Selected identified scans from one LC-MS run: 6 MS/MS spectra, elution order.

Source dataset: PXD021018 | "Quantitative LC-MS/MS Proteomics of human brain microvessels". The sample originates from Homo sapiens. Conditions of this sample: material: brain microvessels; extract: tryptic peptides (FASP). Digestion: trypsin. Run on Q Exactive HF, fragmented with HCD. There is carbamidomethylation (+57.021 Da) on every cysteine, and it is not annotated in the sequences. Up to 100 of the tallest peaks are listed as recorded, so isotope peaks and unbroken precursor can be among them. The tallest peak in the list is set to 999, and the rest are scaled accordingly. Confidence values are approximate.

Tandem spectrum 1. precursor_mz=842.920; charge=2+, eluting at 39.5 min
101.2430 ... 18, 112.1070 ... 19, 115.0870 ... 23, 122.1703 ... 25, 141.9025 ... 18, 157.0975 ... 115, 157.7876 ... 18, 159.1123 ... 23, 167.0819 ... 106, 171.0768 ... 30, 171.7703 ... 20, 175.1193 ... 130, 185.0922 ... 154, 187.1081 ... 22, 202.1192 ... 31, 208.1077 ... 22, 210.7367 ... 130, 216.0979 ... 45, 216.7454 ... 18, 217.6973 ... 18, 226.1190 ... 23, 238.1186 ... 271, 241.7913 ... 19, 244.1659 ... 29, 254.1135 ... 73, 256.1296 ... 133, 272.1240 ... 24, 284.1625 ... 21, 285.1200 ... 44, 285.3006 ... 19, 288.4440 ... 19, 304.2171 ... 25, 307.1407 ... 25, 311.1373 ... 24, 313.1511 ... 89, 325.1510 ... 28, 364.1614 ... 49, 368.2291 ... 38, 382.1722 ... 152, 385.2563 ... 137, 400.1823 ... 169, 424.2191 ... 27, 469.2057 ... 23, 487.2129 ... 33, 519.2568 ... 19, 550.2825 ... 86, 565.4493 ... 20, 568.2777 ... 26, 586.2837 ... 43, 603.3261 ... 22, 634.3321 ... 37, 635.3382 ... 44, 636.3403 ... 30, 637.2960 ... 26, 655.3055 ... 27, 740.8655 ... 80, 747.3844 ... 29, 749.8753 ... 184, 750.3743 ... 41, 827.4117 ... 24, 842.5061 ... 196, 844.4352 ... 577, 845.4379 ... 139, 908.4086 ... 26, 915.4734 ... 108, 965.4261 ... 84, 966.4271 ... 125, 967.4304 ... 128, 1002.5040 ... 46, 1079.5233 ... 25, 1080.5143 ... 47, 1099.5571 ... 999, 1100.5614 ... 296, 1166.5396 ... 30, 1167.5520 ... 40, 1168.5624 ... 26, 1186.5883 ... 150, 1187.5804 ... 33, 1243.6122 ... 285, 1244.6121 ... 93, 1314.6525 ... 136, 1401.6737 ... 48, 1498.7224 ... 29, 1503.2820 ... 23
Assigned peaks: [(175.1193, "y1"), (385.2563, "y3"), (603.3261, "y5"), (747.3844, "y7"), (915.4734, "y9"), (1002.5040, "y10"), (1099.5571, "y11"), (550.2825, "y11²⁺"), (1186.5883, "y12"), (1243.6122, "y13"), (1314.6525, "y14"), (1401.6737, "y15"), (1498.7224, "y16"), (749.8753, "y16²⁺"), (187.1081, "b2"), (284.1625, "b3"), (586.2837, "b7"), (368.2291, "y3-NH3"), (827.4117, "y8-NH3"), (740.8655, "y16-H2O²⁺"), (424.2191, "b5-H2O"), (568.2777, "b7-H2O"), (159.1123, "a2"), (157.0975, "int. SP-CO"), (167.0819, "int. SP-H2O"), (185.0922, "int. SP"), (216.0979, "int. SAG"), (226.1190, "int. APG"), (238.1186, "int. PSA-H2O"), (254.1135, "int. SPS-H2O"), (256.1296, "int. PSA"), (272.1240, "int. SPS"), (313.1511, "int. PSAG"), (400.1823, "int. PSAGS"), (750.3743, "y16²⁺ 13C"), (1100.5614, "y11 13C"), (1244.6121, "y13 13C")]
Putative peptide: VSPSAGSPSAPGSSMPIR (prob. 99%)

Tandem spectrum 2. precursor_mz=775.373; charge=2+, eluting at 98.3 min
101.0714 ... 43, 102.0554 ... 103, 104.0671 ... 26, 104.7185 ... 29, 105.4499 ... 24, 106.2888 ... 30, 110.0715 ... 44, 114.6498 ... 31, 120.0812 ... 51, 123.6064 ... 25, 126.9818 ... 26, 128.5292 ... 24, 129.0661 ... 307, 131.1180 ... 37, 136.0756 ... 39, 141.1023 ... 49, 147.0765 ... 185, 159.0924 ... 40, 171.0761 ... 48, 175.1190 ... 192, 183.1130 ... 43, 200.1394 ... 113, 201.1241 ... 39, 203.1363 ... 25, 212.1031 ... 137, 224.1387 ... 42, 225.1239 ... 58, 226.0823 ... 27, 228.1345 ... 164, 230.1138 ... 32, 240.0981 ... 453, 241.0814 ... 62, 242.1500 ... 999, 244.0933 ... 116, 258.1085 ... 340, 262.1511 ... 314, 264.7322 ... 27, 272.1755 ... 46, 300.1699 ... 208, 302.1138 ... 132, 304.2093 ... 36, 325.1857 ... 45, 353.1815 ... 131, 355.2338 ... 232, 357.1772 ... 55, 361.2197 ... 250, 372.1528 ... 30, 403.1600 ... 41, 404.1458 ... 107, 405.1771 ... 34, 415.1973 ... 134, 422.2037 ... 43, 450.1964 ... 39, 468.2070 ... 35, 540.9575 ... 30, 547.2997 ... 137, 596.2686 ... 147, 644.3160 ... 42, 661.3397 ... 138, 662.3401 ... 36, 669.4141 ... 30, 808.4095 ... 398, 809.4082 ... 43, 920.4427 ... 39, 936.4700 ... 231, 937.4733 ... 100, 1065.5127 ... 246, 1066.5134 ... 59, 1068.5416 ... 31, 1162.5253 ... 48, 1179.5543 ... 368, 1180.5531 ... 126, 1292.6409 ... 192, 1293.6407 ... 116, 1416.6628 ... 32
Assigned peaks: [(175.1190, "y1"), (262.1511, "y2"), (361.2197, "y3"), (547.2997, "y4"), (661.3397, "y5"), (808.4095, "y6"), (936.4700, "y7"), (1065.5127, "y8"), (1179.5543, "y9"), (1292.6409, "y10"), (258.1085, "b2"), (644.3160, "y5-NH3"), (1162.5253, "y9-NH3"), (240.0981, "b2-H2O"), (241.0814, "b2-NH3"), (353.1815, "b3-H2O"), (468.2070, "b4-NH3"), (596.2686, "b5-H2O"), (102.0554, "a1"), (230.1138, "a2"), (200.1394, "int. LN-CO"), (226.0823, "int. NE-H2O"), (228.1345, "int. LN"), (242.1500, "int. QL"), (244.0933, "int. NE"), (357.1772, "int. LNE"), (372.1528, "int. NEQ"), (405.1771, "int. EQF"), (101.0714, "imm Q"), (120.0812, "imm F"), (159.0924, "imm W"), (662.3401, "y5 13C"), (809.4082, "y6 13C"), (937.4733, "y7 13C"), (1066.5134, "y8 13C"), (1180.5531, "y9 13C"), (1293.6407, "y10 13C")]
Putative peptide: EQLNEQFNWVSR (prob. 99%)

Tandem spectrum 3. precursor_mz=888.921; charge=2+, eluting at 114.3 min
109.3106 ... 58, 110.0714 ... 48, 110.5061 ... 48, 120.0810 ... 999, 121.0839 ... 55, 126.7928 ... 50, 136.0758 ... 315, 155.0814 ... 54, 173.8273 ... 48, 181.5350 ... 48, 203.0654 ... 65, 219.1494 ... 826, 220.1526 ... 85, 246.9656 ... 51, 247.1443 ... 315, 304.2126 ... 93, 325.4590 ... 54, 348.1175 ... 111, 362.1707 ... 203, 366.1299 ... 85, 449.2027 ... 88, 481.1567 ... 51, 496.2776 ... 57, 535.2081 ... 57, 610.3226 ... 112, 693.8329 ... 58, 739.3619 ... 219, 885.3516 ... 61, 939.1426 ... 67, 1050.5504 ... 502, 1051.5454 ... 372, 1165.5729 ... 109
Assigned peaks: [(496.2776, "y4"), (610.3226, "y5"), (739.3619, "y6"), (1050.5504, "y9"), (1165.5729, "y10"), (247.1443, "b2"), (362.1707, "b3"), (449.2027, "b4"), (219.1494, "a2"), (203.0654, "int. DS"), (348.1175, "int. DSY-H2O"), (366.1299, "int. DSY"), (481.1567, "int. DSYD"), (120.0810, "imm F"), (136.0758, "imm Y"), (121.0839, "imm F 13C"), (220.1526, "a2 13C"), (1051.5454, "y9 13C")]
Putative peptide: FVDSYDPTIENTFTK (prob. 99%)

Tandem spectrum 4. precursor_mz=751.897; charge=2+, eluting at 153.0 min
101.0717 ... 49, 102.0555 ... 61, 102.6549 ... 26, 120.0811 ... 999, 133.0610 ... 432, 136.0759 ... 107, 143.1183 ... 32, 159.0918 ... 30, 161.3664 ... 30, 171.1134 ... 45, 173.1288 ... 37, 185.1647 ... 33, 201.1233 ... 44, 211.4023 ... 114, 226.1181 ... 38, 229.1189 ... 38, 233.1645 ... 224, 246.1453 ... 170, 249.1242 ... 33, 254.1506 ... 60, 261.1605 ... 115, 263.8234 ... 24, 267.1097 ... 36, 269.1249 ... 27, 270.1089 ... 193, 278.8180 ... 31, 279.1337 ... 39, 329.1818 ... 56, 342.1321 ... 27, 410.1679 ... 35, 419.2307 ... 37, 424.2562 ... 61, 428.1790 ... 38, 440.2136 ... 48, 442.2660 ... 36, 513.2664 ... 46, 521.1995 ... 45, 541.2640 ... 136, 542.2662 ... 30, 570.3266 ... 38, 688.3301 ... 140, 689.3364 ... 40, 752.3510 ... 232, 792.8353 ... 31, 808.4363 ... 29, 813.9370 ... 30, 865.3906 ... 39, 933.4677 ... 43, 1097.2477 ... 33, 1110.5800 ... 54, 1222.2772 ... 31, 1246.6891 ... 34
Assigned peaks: [(133.0610, "y1"), (246.1453, "y2"), (933.4677, "y9"), (329.1818, "b4"), (442.2660, "b5"), (570.3266, "b6"), (1110.5800, "b12"), (229.1189, "y2-NH3"), (254.1506, "b3-H2O"), (424.2562, "b5-H2O"), (143.1183, "int. LG-CO"), (171.1134, "int. LG"), (226.1181, "int. QP"), (233.1645, "int. LF-CO"), (261.1605, "int. LF"), (270.1089, "int. PGD"), (419.2307, "int. SALF"), (428.1790, "int. PGDSA"), (541.2640, "int. PGDSAL"), (101.0717, "imm Q"), (120.0811, "imm F"), (542.2662, "int. PGDSAL 13C")]
Putative peptide: GTLGLQPGDSALFIN (prob. 90%)

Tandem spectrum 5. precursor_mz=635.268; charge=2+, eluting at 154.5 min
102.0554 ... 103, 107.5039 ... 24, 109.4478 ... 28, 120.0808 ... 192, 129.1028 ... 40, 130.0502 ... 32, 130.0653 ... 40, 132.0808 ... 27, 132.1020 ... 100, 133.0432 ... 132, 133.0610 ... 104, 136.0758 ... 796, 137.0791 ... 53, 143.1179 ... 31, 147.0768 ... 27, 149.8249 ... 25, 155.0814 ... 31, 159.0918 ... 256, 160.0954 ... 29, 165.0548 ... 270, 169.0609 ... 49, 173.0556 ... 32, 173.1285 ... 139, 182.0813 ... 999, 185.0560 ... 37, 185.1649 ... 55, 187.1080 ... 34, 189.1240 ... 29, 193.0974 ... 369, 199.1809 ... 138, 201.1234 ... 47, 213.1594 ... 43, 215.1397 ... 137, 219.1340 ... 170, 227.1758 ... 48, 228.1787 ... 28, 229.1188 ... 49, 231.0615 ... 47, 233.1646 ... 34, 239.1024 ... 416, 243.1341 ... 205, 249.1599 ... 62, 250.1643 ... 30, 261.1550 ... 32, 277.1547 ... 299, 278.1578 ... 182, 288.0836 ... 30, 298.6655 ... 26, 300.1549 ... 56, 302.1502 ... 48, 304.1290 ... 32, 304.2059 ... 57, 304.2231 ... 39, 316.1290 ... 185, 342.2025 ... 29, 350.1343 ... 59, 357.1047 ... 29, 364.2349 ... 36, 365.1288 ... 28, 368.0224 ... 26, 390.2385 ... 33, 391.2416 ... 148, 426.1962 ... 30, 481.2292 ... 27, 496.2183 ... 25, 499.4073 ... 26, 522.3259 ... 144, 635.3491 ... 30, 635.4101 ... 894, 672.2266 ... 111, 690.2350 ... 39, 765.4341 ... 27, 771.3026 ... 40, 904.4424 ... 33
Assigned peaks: [(182.0813, "y1"), (239.1024, "y2"), (481.2292, "y4"), (231.0615, "b2"), (288.0836, "b3"), (690.2350, "b6"), (350.1343, "y3-H2O"), (357.1047, "b4-H2O"), (672.2266, "b6-H2O"), (173.0556, "int. DG"), (185.1649, "int. VI-CO"), (201.1234, "int. EV-CO"), (213.1594, "int. VI"), (215.1397, "int. IE-CO"), (229.1188, "int. EV"), (243.1341, "int. IE"), (300.1549, "int. IEG"), (316.1290, "int. WE"), (342.2025, "int. EVI"), (102.0554, "imm E"), (136.0758, "imm Y"), (159.0918, "imm W"), (137.0791, "imm Y 13C"), (160.0954, "imm W 13C")]
Putative peptide: DDGSWEVIEGY (prob. 99%)

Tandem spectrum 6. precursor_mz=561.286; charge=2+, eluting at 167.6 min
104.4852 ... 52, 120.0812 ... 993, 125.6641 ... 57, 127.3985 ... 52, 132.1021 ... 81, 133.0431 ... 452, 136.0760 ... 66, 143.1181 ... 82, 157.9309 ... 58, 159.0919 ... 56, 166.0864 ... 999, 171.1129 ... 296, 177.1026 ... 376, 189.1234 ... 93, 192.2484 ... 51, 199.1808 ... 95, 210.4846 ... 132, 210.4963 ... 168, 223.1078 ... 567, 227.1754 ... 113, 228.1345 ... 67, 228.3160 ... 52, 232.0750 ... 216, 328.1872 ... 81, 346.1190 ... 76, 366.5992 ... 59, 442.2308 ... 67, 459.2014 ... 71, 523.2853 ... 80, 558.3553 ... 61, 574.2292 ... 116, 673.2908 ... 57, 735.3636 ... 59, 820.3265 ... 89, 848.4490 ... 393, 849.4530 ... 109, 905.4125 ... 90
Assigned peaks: [(166.0864, "y1"), (223.1078, "y2"), (232.0750, "b2"), (346.1190, "b3"), (459.2014, "b4"), (574.2292, "b5"), (673.2908, "b6"), (143.1181, "int. LG-CO"), (171.1129, "int. LG"), (199.1808, "int. IL-CO"), (227.1754, "int. IL"), (228.1345, "int. NL"), (328.1872, "int. LDV"), (442.2308, "int. NLDV"), (120.0812, "imm F"), (133.0431, "imm C(cam)")]
Putative peptide: ACNLDVILGF (prob. 99%)